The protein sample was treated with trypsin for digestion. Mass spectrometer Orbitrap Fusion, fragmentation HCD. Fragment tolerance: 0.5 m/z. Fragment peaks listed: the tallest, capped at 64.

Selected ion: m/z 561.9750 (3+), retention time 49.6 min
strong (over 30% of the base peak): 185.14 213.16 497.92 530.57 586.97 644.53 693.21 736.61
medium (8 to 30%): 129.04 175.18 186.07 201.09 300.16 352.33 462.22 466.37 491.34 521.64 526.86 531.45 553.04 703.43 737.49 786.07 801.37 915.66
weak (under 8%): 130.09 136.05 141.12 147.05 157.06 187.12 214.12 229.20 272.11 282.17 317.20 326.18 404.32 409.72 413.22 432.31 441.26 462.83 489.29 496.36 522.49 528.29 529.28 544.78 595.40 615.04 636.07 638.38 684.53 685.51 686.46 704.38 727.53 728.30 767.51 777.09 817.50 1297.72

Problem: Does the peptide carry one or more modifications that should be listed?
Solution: Modifications to report: none.

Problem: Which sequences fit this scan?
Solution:
1) LVSPDLQLDASVRDR, 0.99

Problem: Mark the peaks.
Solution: 157.06 -> y1-H2O, 175.18 -> y1, 185.14 -> a2, 213.16 -> b2, 282.17 -> b3-H2O, 300.16 -> b3, 352.33 -> y6 2+, 409.72 -> y7 2+, 462.22 -> y12 3+, 466.37 -> y8 2+, 491.34 -> b9 2+ or y13 3+, 521.64 -> y9-H2O 2+ or y9-NH3 2+, 526.86 -> b10 2+, 528.29 -> y4-NH3, 530.57 -> y9 2+, 586.97 -> y10 2+, 644.53 -> y11 2+, 685.51 -> y6-H2O, 693.21 -> y12 2+, 703.43 -> y6, 704.38 -> y6 isotope, 727.53 -> y13-H2O 2+, 736.61 -> y13 2+, 786.07 -> y14 2+, 801.37 -> y7-NH3